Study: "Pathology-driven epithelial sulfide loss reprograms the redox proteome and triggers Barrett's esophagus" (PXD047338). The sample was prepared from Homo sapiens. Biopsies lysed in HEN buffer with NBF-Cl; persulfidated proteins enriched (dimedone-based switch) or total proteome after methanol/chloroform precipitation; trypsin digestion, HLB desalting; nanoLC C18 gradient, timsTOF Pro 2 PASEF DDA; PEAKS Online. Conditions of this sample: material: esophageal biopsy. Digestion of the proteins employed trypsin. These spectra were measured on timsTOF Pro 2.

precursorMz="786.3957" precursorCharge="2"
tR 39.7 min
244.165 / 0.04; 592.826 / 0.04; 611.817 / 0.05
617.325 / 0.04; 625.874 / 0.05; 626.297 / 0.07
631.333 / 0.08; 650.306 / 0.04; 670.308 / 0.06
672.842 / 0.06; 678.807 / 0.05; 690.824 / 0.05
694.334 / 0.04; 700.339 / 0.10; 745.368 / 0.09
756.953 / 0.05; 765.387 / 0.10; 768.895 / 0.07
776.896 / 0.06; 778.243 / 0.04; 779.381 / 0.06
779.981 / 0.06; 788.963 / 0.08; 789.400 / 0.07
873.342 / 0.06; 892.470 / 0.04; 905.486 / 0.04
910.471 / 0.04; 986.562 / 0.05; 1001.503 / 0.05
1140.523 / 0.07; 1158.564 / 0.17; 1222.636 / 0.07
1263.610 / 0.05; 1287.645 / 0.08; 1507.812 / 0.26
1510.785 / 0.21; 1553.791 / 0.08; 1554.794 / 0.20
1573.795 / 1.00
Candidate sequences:
* TAIQTTEIKEYM[+15.9949]K [0.90]
Calculated monoisotopic mass: 1570.7913 Da
Mass error: -9.2 ppm
Bond coverage: 3 of 12
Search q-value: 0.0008
Protein: Utrophin (UTRN, P46939)
Observed mass: 1570.777 Da
Order not shown by the fragments: T1-Q4, T5-E7, I8-K9, E10-K13
Interpreted peaks:
y(9)	1158.56
b(7)	745.37
b(9)	986.56
y(10)-CH4SO	1222.64